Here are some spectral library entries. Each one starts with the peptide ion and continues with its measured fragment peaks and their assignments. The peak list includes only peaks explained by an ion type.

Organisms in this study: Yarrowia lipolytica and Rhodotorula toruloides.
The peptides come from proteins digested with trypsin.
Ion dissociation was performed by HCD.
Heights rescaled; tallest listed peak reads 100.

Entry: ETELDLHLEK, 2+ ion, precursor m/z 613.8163
* 110.071	4% "imm(H)"
* 129.102	8% "y1-H2O+"
* 130.087	5% "y1-NH3+"
* 147.113	11% "y1+"
* 203.103	8% "a2+"
* 213.088	13% "b2-H2O+"
* 231.098	7% "b2+"
* 251.150	3% "internal-LH"
* 258.146	6% "y2-H2O+"
* 276.157	8% "y2+"
* 342.131	16% "b3-H2O+"
* 358.165	3% "internal-ELD"
* 360.142	6% "b3+"
* 366.179	3% "internal-DLH"
* 389.242	10% "y3+"
* 434.254	10% "y7++"
* 455.213	4% "b4-H2O+"
* 479.264	4% "internal-LDLH"
* 489.769	12% "y8-H2O++"
* 498.775	6% "y8++"
* 526.302	14% "y4+"
* 549.300	11% "y9++"
* 604.816	100% "precursor-H2O++"
* 639.387	18% "y5+"
* 683.327	2% "b6-H2O+"
* 736.400	3% "y6-H2O+"
* 754.414	38% "y6+"
* 820.388	6% "b7-H2O+"
* 838.401	3% "b7+"
* 867.500	28% "y7+"
* 933.474	6% "b8-H2O+"
* 951.481	3% "b8+"
* 978.528	6% "y8-H2O+"
* 996.543	28% "y8+"
* 1062.520	10% "b9-H2O+"
* 1080.533	5% "b9+"
* 1097.594	3% "y9+"
Posterior probability: 0.99

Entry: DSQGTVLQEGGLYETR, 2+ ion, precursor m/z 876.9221
* 175.118	3% "y1+"
* 186.085	2% "internal-QG"
* 203.066	2% "b2+"
* 216.096	3% "internal-SQ"
* 276.165	10% "y2+"
* 313.113	5% "b3-H2O+"
* 331.123	4% "b3+"
* 388.145	3% "b4+"
* 405.208	7% "y3+"
* 471.182	15% "b5-H2O+"
* 472.167	2% "b5-NH3+"
* 489.194	6% "b5+"
* 568.273	10% "y4+"
* 570.250	24% "b6-H2O+"
* 583.300	3% "y10++"
* 588.263	9% "b6+"
* 681.354	5% "y5+"
* 683.335	6% "b7-H2O+"
* 701.345	5% "b7+"
* 738.377	8% "y6+"
* 766.885	8% "y14-H2O++"
* 775.890	3% "y14++"
* 795.398	36% "y7+"
* 811.389	3% "b8-H2O+"
* 829.400	2% "b8+"
* 867.912	5% "precursor-H2O++"
* 906.424	2% "y8-H2O+"
* 924.441	39% "y8+"
* 958.448	3% "b9+"
* 1035.472	5% "y9-NH3+"
* 1052.498	55% "y9+"
* 1165.582	100% "y10+"
* 1247.621	3% "y11-NH3+"
* 1264.651	34% "y11+"
* 1365.696	11% "y12+"
* 1404.713	3% "y13-H2O+"
* 1422.718	22% "y13+"
Posterior probability: 0.99

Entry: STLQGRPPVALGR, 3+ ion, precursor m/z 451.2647
* 158.092	2% "y1-NH3+"
* 161.092	9% "a2+"
* 171.076	4% "b2-H2O+"
* 175.118	7% "y1+"
* 187.143	4% "internal-TL-CO"
* 189.087	9% "b2+"
* 197.128	3% "internal-PV"
* 214.129	2% "y2-H2O+"
* 215.138	2% "internal-TL"
* 242.149	4% "internal-LQ"
* 284.160	7% "b3-H2O+"
* 342.187	2% "internal-QGR"
* 355.221	6% "y7++"
* 388.572	4% "y11+++"
* 416.262	4% "y4+"
* 433.274	2% "y8++"
* 445.260	4% "precursor-H2O+++"
* 455.273	2% "internal-LQGR"
* 461.782	57% "y9++"
* 517.298	17% "y10-NH3++"
* 525.811	100% "y10++"
* 573.839	2% "y11-NH3++"
* 582.353	92% "y11++"
* 595.355	5% "y6-NH3+"
* 612.383	3% "y6+"
* 623.872	1% "y12-H2O++"
* 632.879	4% "y12++"
* 709.435	15% "y7+"
* 905.531	2% "y9-NH3+"
Posterior probability: 0.99

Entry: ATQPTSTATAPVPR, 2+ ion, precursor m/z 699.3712
* 155.081	10% "b2-H2O+"
* 272.171	5% "y2+"
* 283.140	15% "b3-H2O+"
* 468.293	10% "y4+"
* 539.330	7% "y5+"
* 549.302	19% "y11++"
* 604.324	19% "y12-H2O++"
* 640.383	8% "y6+"
* 711.410	10% "y7+"
* 812.466	9% "y8+"
* 899.490	11% "y9+"
* 1000.542	9% "y10+"
* 1097.593	100% "y11+"
Posterior probability: 0.99